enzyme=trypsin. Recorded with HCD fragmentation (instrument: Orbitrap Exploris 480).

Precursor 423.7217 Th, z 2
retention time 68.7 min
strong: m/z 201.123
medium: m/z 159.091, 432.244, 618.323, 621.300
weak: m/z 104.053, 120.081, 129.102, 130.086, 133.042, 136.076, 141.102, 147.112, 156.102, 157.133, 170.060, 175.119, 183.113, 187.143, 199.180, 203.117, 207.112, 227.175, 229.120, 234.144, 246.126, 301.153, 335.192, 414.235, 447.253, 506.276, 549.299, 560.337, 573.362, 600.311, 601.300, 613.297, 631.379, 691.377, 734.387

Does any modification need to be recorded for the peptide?
No reportable modification.

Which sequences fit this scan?
1. DIWPTSK - almost certain, 99%

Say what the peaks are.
{"147.112": "y1", "234.144": "y2", "335.192": "y3", "432.244": "y4", "618.323": "y5", "229.120": "b2", "613.297": "b5", "129.102": "y1-H2O", "130.086": "y1-NH3", "414.235": "y4-H2O", "600.311": "y5-H2O", "601.300": "y5-NH3", "301.153": "y5-NH3^2", "201.123": "a2", "159.091": "imm(W)"}

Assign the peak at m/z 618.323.
It is y5 at m/z 618.323: the last 5 residues (WPTSK), charge 1+.

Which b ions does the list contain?
b2 and b5.

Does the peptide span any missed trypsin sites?
No missed cleavages.